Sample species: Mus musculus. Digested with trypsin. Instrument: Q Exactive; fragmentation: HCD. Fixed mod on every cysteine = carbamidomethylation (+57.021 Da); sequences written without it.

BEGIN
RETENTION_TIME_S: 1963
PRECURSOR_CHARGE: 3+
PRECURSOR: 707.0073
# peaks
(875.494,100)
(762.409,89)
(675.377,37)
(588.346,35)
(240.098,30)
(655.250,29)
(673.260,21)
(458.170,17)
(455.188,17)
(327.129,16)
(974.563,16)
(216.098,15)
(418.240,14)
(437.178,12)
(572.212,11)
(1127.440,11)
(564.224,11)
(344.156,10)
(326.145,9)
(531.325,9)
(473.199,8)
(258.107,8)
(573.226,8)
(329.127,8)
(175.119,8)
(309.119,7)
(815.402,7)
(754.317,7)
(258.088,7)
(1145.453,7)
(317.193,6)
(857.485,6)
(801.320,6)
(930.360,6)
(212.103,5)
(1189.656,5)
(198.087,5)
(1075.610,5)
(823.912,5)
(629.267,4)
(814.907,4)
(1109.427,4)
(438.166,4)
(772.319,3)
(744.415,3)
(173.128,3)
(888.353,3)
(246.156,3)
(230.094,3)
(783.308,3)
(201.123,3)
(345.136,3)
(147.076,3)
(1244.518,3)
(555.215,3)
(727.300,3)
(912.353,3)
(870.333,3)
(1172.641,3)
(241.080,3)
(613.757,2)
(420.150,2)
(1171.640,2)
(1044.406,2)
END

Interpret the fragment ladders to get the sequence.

Precursor m/z 707.0073 at 3+ works out to 2118.000 Da neutral mass.

The y series is read from the C-terminus and starts from water plus a proton (19.018):
y1 175.119: +156.101 = R
y2 246.156: +71.037 = A
y3 317.193: +71.037 = A
y4 418.240: +101.047 = T
y5 531.325: +113.085 = L/I
y6 588.346: +57.021 = G
y7 675.377: +87.031 = S
y8 762.409: +87.032 = S
y9 875.494: +113.085 = L/I
y10 974.563: +99.069 = V
y11 1075.610: +101.047 = T
y12 1189.656: +114.046 = N
The gap from the last y ion to the whole peptide (MH+) is 929.35, which corresponds to a gap, left open

Reading from the N-terminal end, the b series starts at a proton (1.007):
b2 258.107: +257.100 = maybe A + W, or C(+57.02) + P, or E + Q; order not shown
b4 473.199: +215.092 = maybe N + T, or Q + S; order not shown
b ion 801.320: +328.121 = a gap, left open
b ion 930.360: +129.040 = E
b ion 1044.406: +114.046 = N
b ion 1145.453: +101.047 = T
b ion 1244.518: +99.065 = V

Result: [257.100 Da][215.092 Da][328.121 Da]ENTVLSSGLTAAR, incomplete where a mass is shown. Mass does not tell L from I, so L stands for either.

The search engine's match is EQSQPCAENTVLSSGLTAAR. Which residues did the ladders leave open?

EQ weighs 257.101, for the gap of 257.100.
SQ weighs 215.091, for the gap of 215.092.
PC(cam)A weighs 328.121, for the gap of 328.121.
Calculated mass 2118.001 Da; observed 2118.000 Da.

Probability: 99%
Fragment ions:
ion	m/z
y9	875.494
y8	762.409
y7	675.377
y6	588.346
b2-18	240.098
int(PCAENT)	673.260
int(PCAE)	458.170
b4-18	455.188
b3-18	327.129
y10	974.563
int(QS)	216.098
y4	418.240
int(PCAEN)	572.212
b10-18	1127.440
int(QSQ)	344.156
int(QSQ-18)	326.145
y5	531.325
b4	473.199
b2	258.107
int(PCA)	329.127
y1	175.119
y16-17(2+)	815.402
b10	1145.453
y3	317.193
y9-18	857.485
b7	801.320
b8	930.360
y12	1189.656
int(QS-18)	198.087
y11	1075.610
y16(2+)	823.912
y16-18(2+)	814.907
int(TV-28)	173.128
y2	246.156
b7-18	783.308
int(TV)	201.123
b11	1244.518
b8-18	912.353
y12-18 isotope	1172.641
b2-17	241.080
y12-18	1171.640
b9	1044.406